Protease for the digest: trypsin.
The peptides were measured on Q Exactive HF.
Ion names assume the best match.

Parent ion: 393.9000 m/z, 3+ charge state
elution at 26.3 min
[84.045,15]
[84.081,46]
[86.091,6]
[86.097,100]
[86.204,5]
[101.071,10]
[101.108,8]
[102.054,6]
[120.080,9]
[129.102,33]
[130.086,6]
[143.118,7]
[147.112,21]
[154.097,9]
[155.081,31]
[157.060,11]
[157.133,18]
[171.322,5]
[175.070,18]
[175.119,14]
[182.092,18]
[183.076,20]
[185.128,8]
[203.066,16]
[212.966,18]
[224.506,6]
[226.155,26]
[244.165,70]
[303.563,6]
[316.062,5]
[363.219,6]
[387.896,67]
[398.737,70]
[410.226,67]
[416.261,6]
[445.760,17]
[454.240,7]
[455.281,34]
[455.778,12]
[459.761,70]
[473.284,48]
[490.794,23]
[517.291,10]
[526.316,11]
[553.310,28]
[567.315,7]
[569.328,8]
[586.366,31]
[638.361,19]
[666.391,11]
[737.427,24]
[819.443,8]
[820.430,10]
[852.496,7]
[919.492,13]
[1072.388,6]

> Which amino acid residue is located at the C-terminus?
It is lysine (K).

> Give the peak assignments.
147.112 y1 | 244.165 y2 | 569.328 y5 | 363.219 y6++ | 398.737 y7++ | 455.281 y8++ | 490.794 y9++ | 526.316 y10++ | 517.291 b10++ | 129.102 y1-H2O | 130.086 y1-NH3 | 226.155 y2-H2O | 182.092 b2-H2O | 183.076 b2-NH3 | 819.443 b8-H2O | 820.430 b8-NH3 | 410.226 b8-H2O++ | 919.492 b9-NH3 | 459.761 b9-H2O++ | 101.071 a1 | 387.896 precursor-H2O+++ | 157.133 int(AL-CO) | 185.128 int(AL) | 454.240 int(ARPE) | 84.045 immonium E-H2O | 84.081 immonium K-NH3 | 86.097 immonium L/I | 101.108 immonium K | 102.054 immonium E

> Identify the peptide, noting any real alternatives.
QAALARPEVPK
Conf.: very high, 99%
Alternative assignments: n/a

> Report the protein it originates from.
MISP family member 3 (MISP3, F1N705), residues 76 to 86.